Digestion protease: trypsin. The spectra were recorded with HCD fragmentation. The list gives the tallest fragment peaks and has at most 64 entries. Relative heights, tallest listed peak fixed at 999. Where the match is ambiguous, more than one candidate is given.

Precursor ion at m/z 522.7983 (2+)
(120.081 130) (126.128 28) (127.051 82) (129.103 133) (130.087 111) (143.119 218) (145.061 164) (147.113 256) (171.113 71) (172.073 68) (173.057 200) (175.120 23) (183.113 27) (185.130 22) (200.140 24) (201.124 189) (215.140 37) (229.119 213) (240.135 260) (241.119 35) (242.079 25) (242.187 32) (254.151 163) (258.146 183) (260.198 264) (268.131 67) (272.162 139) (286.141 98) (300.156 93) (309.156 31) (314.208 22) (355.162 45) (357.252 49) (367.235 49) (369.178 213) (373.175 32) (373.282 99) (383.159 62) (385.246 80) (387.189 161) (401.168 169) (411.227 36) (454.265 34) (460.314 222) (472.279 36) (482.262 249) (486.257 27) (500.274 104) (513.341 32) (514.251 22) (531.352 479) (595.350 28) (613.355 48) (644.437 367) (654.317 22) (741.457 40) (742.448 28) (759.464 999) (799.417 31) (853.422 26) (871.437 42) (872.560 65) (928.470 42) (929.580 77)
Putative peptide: N(+0.98)GIDIASLLK
Match confidence: 50%
Next best: N(+0.98)GLDIASLLK, 50%
Neutral mass: 1043.582 Da
Matched peaks under the best match: 129.103: y1-H2O, 130.087: y1-NH3, 143.119: int. GI-CO, 145.061: a2, 147.113: y1, 171.113: int. GI, 173.057: b2, 183.113: int. SL-H2O, 185.130: int. IA, 201.124: int. SL, 229.119: int. ID, 242.187: y2-H2O, 254.151: int. IAS-H2O, 258.146: a3, 260.198: y2, 268.131: b3-H2O, 272.162: int. IAS, 286.141: b3, 300.156: int. DIA, 314.208: y6-NH3++, 373.175: a4, 373.282: y3, 383.159: b4-H2O, 385.246: int. IASL, 387.189: int. DIAS, 401.168: b4, 460.314: y4, 486.257: a5, 513.341: y5-H2O, 514.251: b5, 531.352: y5, 644.437: y6, 654.317: b7-H2O, 741.457: y7-H2O, 759.464: y7